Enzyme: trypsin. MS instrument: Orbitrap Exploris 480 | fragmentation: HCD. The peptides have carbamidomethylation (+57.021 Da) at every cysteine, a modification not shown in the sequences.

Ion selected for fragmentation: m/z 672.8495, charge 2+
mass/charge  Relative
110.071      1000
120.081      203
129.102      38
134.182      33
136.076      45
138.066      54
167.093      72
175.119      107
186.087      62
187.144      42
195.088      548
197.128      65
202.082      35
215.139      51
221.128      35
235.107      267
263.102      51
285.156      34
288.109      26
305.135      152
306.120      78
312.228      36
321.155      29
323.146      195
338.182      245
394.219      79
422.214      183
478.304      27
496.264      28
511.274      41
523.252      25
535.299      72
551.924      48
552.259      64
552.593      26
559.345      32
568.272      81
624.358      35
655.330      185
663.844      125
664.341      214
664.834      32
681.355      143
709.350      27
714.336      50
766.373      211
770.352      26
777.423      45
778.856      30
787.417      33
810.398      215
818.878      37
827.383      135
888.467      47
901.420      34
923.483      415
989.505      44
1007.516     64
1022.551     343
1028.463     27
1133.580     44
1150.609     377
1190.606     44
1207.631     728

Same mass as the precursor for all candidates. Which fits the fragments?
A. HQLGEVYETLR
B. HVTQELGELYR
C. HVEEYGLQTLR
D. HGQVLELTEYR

Candidate D. b and y ion matches: 4 for A, 4 for B, 2 for C and 16 for D.

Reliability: 0.99
Identified fragments: 110.071 H immonium; 136.076 Y immonium; 167.093 a2; 175.119 y1; 186.087 internal-GQ; 187.144 internal-LT-CO; 195.088 b2; 197.128 internal-LT-H2O; 215.139 internal-LT; 285.156 internal-GQV; 305.135 b3-H2O; 306.120 b3-NH3; 321.155 y2-NH3; 323.146 b3; 338.182 y2; 394.219 a4; 422.214 b4; 535.299 b5; 568.272 y4; 663.844 p-H2O(2+); 664.341 b6; 681.355 y5; 777.423 b7; 810.398 y6; 923.483 y7; 989.505 b9-H2O; 1007.516 b9; 1022.551 y8; 1133.580 y9-NH3; 1150.609 y9; 1190.606 y10-NH3; 1207.631 y10